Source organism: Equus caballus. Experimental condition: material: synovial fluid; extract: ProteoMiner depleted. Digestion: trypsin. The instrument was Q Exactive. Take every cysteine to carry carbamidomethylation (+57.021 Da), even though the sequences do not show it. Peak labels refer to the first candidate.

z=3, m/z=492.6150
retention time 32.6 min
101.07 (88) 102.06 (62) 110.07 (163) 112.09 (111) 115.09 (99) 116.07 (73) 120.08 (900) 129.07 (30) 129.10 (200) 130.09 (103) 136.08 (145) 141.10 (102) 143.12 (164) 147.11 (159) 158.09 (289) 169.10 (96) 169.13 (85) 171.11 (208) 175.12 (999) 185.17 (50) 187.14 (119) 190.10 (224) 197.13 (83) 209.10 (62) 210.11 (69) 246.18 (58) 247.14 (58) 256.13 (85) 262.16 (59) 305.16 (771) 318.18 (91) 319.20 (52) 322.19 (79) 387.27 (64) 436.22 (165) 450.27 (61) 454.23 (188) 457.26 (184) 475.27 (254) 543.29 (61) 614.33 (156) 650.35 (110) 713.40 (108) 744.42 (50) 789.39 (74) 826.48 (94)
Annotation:
ion	m/z
y1-H2O	129.10
b5	454.23
b5-H2O	436.22
imm H	110.07
y1	147.11
y6	614.33
b7	650.35
y7	713.40
y1-NH3	130.09
a2	141.10
b2	169.10
y8	826.48
b3	256.13
y5	543.29
y3	319.20
Leading candidate: PASPTPVIVASHTAK
Confidence: 0.99
Not ruled out: none in contention
Modified residues: none
Molecular formula: C66H110N18O20
Calculated mass: 1474.8144 Da
Error: +5.9 ppm
Share of listed intensity explained: 25%
Backbone bonds with an ion: 9 of 14
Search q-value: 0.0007